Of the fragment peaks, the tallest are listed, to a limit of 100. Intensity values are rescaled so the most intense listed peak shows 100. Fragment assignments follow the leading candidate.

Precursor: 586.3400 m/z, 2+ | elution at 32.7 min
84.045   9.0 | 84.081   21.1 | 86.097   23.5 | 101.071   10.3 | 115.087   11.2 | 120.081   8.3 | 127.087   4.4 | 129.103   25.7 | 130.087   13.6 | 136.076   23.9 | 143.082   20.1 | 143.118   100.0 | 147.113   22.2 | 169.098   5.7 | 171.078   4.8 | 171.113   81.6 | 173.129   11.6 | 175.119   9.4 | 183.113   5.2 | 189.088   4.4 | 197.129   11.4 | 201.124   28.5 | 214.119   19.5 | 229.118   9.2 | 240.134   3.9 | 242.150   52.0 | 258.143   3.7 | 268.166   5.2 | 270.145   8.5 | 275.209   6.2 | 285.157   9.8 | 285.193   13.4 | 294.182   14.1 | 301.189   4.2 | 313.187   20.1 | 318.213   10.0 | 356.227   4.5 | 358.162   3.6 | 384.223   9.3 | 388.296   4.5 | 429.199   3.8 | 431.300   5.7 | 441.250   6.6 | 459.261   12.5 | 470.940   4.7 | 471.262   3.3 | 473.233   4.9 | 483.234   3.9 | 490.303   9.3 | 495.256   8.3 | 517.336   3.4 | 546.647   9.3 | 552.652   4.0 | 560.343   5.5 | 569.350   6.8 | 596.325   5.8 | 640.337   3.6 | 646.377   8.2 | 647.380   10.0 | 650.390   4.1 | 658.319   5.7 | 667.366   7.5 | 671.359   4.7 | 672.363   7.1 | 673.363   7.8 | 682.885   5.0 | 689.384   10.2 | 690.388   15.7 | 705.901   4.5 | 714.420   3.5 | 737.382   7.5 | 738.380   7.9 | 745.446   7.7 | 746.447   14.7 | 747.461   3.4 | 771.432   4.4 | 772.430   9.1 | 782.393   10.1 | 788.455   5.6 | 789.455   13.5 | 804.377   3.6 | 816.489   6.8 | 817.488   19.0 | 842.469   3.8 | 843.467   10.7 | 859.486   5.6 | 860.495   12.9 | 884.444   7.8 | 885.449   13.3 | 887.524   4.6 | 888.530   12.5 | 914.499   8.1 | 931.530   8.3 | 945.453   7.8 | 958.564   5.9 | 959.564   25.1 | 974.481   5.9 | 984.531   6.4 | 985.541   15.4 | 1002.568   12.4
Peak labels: immonium E-H2O = 84.05; immonium K-NH3 = 84.08; immonium L/I = 86.10; y1-H2O = 129.10; y1-NH3 = 130.09; a2 = 143.12; y1 = 147.11; b2 = 171.11; internal-AAA = 214.12; b3 = 242.15; a4 = 285.19; y2-NH3 = 301.19; b4 = 313.19; y2 = 318.21; a5 = 356.23; internal-VEE = 358.16; b5 = 384.22; internal-AVEE = 429.20; y3 = 431.30; y4 = 560.34; y5-NH3 = 672.36; y5 = 689.38; y6-NH3 = 771.43; y6 = 788.46; y7-NH3 = 842.47; y7 = 859.49; y9-NH3 = 984.53
Interpretation: AVAAAVEELK[+43.0058]K
Confidence in the match: 0.90
Alternatives: nothing close
PTMs: carbamylation on K10 | Theoretical neutral mass: 1170.6608 Da | Error: +3.9 ppm | Intensity explained: 43% | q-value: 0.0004 | Residues the ladder does not order: A1-V2

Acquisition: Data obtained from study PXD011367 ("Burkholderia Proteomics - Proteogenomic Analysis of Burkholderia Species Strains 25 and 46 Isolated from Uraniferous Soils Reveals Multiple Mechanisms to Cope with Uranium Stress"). The specimen is from Burkholderia sp. H5.7(2011). Recorded for this sample: strain: SRS-46; genome: SAMN08567954; material: cells; treatment: untreated (no uranium); dose: 0 µM uranium; time: 1 day; medium: 4 M medium with 0.04% yeast extract. The protein sample was treated with trypsin for digestion. Measurements were performed with Q Exactive as the instrument.